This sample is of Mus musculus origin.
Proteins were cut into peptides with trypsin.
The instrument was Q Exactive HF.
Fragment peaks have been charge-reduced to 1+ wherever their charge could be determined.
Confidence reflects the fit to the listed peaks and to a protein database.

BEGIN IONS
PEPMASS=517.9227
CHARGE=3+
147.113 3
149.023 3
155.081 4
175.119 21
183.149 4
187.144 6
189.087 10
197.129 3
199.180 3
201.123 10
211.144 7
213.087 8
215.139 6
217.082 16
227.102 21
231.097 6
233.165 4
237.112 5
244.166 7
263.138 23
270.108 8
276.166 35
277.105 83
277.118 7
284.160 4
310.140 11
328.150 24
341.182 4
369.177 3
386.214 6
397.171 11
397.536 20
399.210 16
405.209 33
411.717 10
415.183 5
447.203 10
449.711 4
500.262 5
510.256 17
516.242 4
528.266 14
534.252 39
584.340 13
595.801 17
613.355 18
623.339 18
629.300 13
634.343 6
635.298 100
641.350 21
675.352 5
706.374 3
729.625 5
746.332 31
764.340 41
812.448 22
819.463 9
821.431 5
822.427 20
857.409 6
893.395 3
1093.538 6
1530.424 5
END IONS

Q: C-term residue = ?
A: It is arginine (R).

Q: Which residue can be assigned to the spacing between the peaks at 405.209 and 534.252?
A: The spacing comes out at 129.043. That corresponds to glutamate (E), residue mass 129.043.

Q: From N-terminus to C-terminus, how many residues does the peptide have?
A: It has 13 residues.

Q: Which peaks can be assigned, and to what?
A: y1 = 175.119, y2 = 276.166, y3 = 405.209, y4 = 534.252, y5 = 635.298, y6 = 764.340, b2 = 211.144, b5 = 528.266, b6 = 641.350, y4-H2O = 516.242, y6-H2O = 746.332, y7-H2O = 893.395, y7-H2O(2+) = 447.203, b5-H2O = 510.256, b6-H2O = 623.339, a2 = 183.149, a6 = 613.355, int(TS) = 189.087, int(SL) = 201.123, int(ET-H2O) = 213.087, int(PE) = 227.102, int(ET) = 231.097, int(FE) = 277.118, int(PET-H2O) = 310.140, int(PET) = 328.150, int(PETS) = 415.183

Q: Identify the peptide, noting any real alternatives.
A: LPETSLFETEETR, probability 0.99

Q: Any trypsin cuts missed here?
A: No, none.

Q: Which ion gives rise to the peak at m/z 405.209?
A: At m/z 405.209 the ion is y3, which denotes the last 3 residues (ETR), charge 1+.

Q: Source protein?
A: Lysine--tRNA ligase (Kars1, Q99MN1), residues 406 to 418.